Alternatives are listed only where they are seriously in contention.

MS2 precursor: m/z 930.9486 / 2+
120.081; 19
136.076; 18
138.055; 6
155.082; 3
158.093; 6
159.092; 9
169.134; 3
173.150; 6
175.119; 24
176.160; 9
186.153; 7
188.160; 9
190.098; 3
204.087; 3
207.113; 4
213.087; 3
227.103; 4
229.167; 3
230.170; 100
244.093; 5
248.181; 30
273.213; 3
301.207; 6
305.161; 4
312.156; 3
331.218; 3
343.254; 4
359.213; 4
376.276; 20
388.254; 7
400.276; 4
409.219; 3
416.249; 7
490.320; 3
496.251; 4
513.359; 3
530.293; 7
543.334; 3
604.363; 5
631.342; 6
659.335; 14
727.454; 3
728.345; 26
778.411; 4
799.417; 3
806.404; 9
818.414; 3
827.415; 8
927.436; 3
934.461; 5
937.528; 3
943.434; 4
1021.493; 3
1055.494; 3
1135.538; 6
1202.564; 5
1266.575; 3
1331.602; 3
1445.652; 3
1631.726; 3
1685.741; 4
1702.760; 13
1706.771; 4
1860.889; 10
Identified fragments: 175.12 is y1 +R, 409.22 is y3 +SF, 496.25 is y4 +S, 927.44 is y8, 1055.49 is y9 +Q, 1202.56 is y10 +F, 1331.60 is y11 +E, 1445.65 is y12 +N, 416.25 is b1 +[TMT6plex]-W, 530.29 is b2 +N, 659.34 is b3 +E, 806.40 is b4 +F, 934.46 is b5 +Q, 1021.49 is b6 +S, 1135.54 is b7 +N, 1266.58 is b8 +M, 158.09 is y1-NH3, 305.16 is y2-NH3, 388.25 is a1, 631.34 is a3, 778.41 is a4, 1860.89 is precursor, 120.08 is immonium F, 159.09 is immonium W, 230.17 is whole tag
Best match: [TMT6plex]-WNEFQSNMVSSFR (0.99)
Modifications: a TMT 6/10/11-plex tag on the N-terminus; Chemical formula: C80[13C]4H122N21[15N]O24S; Calculated mass: 1859.8828 Da; Error: -0.1 ppm; Intensity explained: 52%; Cleavages seen: 11 of 12; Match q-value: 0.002; Residues the ladder does not order: S11-F12

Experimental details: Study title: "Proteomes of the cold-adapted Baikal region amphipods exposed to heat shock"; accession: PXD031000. Sample conditions: organism: Eulimnogammarus cyaneus; material: whole body; mixed conditions: heat shock (24.6 °C, 24 h), control 6 °C before and after exposition, pooled reference. The protease here was trypsin. Spectrometer: Q Exactive. Where isotope peaks gave a fragment's charge, it was converted to its singly charged m/z.